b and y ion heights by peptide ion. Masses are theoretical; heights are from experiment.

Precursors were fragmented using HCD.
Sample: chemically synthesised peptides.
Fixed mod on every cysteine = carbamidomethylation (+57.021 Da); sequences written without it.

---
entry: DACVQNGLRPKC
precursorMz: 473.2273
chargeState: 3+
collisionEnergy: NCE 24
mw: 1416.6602
mz: [179.048, 187.071, 347.102, 365.705, 404.196, 422.727, 446.170, 486.756, 536.290, 560.297, 616.305, 730.403, 844.446, 972.504]
intensity: [25, 57, 61, 15, 12, 8, 8, 43, 76, 6, 100, 14, 6, 3]
annotation: ["y1", "b2", "b3", "y6^2", "y3", "y7^2", "b4", "y8^2", "y9^2", "y4", "y10^2", "y6", "y7", "y8"]

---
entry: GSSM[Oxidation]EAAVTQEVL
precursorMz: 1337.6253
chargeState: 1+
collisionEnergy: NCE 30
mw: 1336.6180
mz: [379.128, 508.171, 579.208, 650.245, 749.313, 850.361, 978.420, 1107.462]
intensity: [12, 29, 42, 100, 91, 29, 15, 38]
annotation: ["b4", "b5", "b6", "b7", "b8", "b9", "b10", "b11"]

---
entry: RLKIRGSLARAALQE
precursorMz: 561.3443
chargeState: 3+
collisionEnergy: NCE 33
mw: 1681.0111
mz: [148.060, 276.119, 334.240, 362.751, 389.203, 462.809, 498.327, 642.873, 703.957, 706.920, 763.462, 871.500, 958.532, 1015.553]
intensity: [100, 26, 68, 13, 5, 6, 13, 20, 13, 22, 55, 7, 6, 31]
annotation: ["y1", "y2", "b5^2", "b6^2", "y3", "b8^2", "b9^2", "y12^2", "b13^2", "y13^2", "y14^2", "y8", "y9", "y10"]

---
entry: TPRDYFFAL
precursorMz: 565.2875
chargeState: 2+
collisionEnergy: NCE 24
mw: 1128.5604
mz: [132.102, 199.108, 203.139, 317.153, 350.207, 355.209, 390.687, 464.222, 470.236, 497.276, 499.740, 514.764, 633.299, 660.339, 780.367, 927.436, 931.467, 998.473, 1028.520]
intensity: [36, 1, 71, 1, 9, 1, 7, 39, 1, 1, 58, 1, 7, 1, 52, 100, 1, 57, 1]
annotation: ["y1", "b2", "y2", "b5^2", "y3", "b3", "b6^2", "b7^2", "b4", "y4", "b8^2", "y8^2", "b5", "y5", "b6", "b7", "y7", "b8", "y8"]

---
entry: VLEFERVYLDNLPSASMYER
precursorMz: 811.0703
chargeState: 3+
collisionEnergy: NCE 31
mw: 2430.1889
mz: [175.119, 213.160, 304.162, 342.202, 467.225, 470.713, 518.777, 527.255, 598.265, 632.832, 685.297, 689.854, 746.396, 756.334, 774.414, 843.367, 873.483, 907.449, 940.419, 971.970, 1036.546, 1045.504, 1053.503, 1110.026, 1149.630, 1166.568, 1167.546, 1264.657, 1378.700, 1491.784]
intensity: [6, 12, 1, 4, 3, 27, 1, 1, 3, 3, 11, 2, 8, 11, 2, 19, 6, 1, 100, 1, 9, 3, 5, 11, 4, 8, 6, 11, 16, 7]
annotation: ["y1", "b2", "y2", "b3", "y3", "y8^2", "b8^2", "y9^2", "y4", "b10^2", "y5", "b11^2", "b12^2", "y6", "b6", "y7", "b7", "y15^2", "y8", "y16^2", "b8", "y17^2", "y9", "y18^2", "b9", "y19^2", "y10", "b10", "b11", "b12"]

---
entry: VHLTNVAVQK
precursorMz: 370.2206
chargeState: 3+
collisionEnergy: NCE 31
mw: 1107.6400
mz: [147.113, 237.135, 275.171, 350.219, 374.240, 445.277, 451.266, 565.309, 664.378]
intensity: [49, 69, 29, 48, 66, 100, 23, 73, 30]
annotation: ["y1", "b2", "y2", "b3", "y3", "y4", "b4", "b5", "b6"]

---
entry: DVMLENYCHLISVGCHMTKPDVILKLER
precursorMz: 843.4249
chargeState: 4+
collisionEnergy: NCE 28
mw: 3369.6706
mz: [175.119, 215.103, 304.162, 346.143, 417.246, 435.792, 459.227, 527.304, 541.832, 545.341, 605.880, 658.425, 661.689, 699.383, 721.924, 771.509, 782.764, 836.108, 870.577, 890.462, 898.979, 928.477, 948.513, 971.491, 992.029, 1009.186, 1048.571, 1052.866, 1082.657, 1105.113, 1173.643, 1210.752, 1253.658, 1311.799, 1442.840]
intensity: [26, 100, 4, 58, 12, 10, 11, 3, 8, 20, 6, 19, 5, 4, 7, 9, 9, 10, 7, 10, 16, 23, 11, 48, 43, 37, 34, 44, 71, 19, 9, 12, 9, 15, 7]
annotation: ["y1", "b2", "y2", "b3", "y3", "y7^2", "b4", "y13^3", "y9^2", "y4", "y10^2", "y5", "y17^3", "y18^3", "y12^2", "y6", "y20^3", "y21^3", "y7", "y22^3", "y15^2", "y23^3", "y16^2", "y24^3", "y17^2", "y25^3", "y18^2", "y26^3", "y9", "y19^2", "y20^2", "y10", "y21^2", "y11", "y12"]